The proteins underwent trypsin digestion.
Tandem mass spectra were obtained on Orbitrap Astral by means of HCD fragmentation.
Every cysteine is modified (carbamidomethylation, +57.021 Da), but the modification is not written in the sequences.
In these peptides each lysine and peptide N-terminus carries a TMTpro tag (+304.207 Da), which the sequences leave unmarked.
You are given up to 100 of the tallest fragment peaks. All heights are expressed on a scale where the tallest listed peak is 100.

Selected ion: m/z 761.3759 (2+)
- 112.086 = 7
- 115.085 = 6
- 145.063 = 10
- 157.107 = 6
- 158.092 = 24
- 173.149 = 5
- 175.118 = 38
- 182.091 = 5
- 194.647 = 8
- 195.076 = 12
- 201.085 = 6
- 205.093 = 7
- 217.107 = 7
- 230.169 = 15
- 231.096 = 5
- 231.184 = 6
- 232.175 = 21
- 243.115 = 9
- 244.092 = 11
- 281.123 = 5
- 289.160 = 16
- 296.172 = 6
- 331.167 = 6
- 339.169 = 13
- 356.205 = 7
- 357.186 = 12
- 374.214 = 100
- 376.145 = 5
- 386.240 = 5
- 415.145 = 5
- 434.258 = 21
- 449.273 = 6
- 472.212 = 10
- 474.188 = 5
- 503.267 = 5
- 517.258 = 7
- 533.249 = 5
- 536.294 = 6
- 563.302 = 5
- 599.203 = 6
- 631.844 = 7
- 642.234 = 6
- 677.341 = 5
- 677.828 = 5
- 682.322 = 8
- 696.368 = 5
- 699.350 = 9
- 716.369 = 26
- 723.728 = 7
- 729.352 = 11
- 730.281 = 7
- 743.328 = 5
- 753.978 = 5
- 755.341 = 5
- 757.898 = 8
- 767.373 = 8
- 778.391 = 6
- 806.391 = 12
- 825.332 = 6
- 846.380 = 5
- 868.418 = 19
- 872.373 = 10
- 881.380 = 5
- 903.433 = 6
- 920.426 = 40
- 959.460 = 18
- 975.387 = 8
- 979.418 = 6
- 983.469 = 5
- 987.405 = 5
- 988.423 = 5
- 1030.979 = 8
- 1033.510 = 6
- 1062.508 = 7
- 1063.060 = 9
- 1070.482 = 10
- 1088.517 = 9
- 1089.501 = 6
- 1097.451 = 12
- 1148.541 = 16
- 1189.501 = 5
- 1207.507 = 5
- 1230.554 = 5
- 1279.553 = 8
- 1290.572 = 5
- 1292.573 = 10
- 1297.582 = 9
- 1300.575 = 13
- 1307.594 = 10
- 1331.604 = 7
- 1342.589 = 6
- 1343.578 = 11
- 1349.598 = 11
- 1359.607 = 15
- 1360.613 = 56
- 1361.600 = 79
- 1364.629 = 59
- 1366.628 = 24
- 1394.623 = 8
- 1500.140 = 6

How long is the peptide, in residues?
11 residues.

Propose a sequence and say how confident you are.
1) EEGGENLDQAR | 99%

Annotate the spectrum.
imm. R-NH3 112.086
y1-H2O+ 157.107
y1-NH3+ 158.092
y1+ 175.118
int EGG 244.092
y3-H2O+ 356.205
y3-NH3+ 357.186
y3+ 374.214
b1+ 434.258
y4-NH3+ 472.212
b2+ 563.302
b4+ 677.341
y6-NH3+ 699.350
y6+ 716.369
a5+ 778.391
b5+ 806.391
b6+ 920.426
y9+ 959.460
b7+ 1033.510
y10-H2O+ 1070.482
y10+ 1088.517
b8+ 1148.541

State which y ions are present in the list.
y1, y3, y6, y9 and y10.